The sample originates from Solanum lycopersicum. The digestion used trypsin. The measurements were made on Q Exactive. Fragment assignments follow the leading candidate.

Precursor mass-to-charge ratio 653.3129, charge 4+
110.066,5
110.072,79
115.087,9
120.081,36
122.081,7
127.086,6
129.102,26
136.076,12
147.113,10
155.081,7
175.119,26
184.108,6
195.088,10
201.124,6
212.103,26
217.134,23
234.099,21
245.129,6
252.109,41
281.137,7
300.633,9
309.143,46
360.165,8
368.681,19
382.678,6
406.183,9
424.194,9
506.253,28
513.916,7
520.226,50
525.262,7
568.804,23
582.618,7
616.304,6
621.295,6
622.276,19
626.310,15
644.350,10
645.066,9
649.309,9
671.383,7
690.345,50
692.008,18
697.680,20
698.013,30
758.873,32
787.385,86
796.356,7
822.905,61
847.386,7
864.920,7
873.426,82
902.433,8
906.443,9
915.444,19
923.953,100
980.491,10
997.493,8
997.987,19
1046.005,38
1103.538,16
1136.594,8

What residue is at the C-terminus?
R, arginine.

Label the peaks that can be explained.
175.119  y1 +R
980.491  y8
1136.594  y9 +R
568.804  y9²⁺
626.310  y10²⁺ +D
690.345  y11²⁺ +Q
758.873  y12²⁺ +H
506.253  y12³⁺
787.385  y13²⁺ +G
525.262  y13³⁺
822.905  y14²⁺ +A
873.426  y15²⁺ +T
582.618  y15³⁺
923.953  y16²⁺ +T
616.304  y16³⁺
997.493  y17²⁺ +F
1046.005  y18²⁺ +P
697.680  y18³⁺
252.109  b3 +GGH
406.183  b5 +GP
520.226  b6 +N
309.143  b7²⁺ +P
382.678  b8²⁺ +F
864.920  y15-NH3²⁺
915.444  y16-NH3²⁺
234.099  b3-H2O
300.633  b7-NH3²⁺
847.386  b9-H2O
424.194  b9-H2O²⁺
127.086  internal-GP-CO
155.081  internal-GP
184.108  internal-PN-CO
195.088  internal-GH
212.103  internal-PN
217.134  internal-PF-CO
245.129  internal-PF
110.072  imm H
120.081  imm F
136.076  imm Y
698.013  y18³⁺ isotope

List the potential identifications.
GGHGPNPFTTAGHQDRPNGYLFNR (prob. 0.99)